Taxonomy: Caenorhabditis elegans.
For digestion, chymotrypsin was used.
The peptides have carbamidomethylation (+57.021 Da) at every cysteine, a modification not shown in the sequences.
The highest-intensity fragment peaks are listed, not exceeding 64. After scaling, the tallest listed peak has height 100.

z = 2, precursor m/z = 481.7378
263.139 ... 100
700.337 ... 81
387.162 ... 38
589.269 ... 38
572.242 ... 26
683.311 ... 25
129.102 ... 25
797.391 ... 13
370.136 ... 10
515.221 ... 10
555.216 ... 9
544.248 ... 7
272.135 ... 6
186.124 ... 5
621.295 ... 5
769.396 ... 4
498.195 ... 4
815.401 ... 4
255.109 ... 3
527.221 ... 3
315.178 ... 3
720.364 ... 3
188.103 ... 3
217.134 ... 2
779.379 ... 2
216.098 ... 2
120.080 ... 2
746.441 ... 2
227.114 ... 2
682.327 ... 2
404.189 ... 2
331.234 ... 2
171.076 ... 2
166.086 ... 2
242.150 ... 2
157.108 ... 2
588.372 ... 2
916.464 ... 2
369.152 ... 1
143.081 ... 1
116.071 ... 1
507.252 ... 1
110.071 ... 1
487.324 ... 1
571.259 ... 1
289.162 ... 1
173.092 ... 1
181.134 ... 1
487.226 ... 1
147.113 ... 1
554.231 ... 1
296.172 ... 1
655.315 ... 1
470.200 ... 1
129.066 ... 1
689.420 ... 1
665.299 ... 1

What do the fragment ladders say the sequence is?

The precursor at m/z 481.7378, charge 2+, has a neutral mass of 961.461 Da.

The b-ion series, read from the N-terminus, with a start of 1.007 (one proton):
b2 272.135: +271.128 = a gap that could be D + R
b3 387.162: +115.027 = D
b4 515.221: +128.059 = Q
b5 572.242: +57.021 = G
b6 700.337: +128.095 = K
b7 797.391: +97.054 = P
Beyond the last b ion, up to the whole peptide (MH+, less water): 147.07 = F

Partial sequence: [271.128]DQGKPF.

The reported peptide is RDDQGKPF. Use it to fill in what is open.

RD accounts for the 271.128 gap (calc. 271.128).
Calculated mass 961.462 Da; observed 961.461 Da.

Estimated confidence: 99%
Fragment annotation:
imm. F 120.080
y1 166.086
int GK 186.124
b2-NH3 255.109
y2 263.139
b2 272.135
b3-H2O 369.152
b3-NH3 370.136
b3 387.162
a4 487.226
b4-NH3 498.195
b4 515.221
a5 544.248
b5-H2O 554.231
b5-NH3 555.216
b5 572.242
b6-H2O 682.327
b6-NH3 683.311
b6 700.337
a7 769.396
b7-H2O 779.379
b7 797.391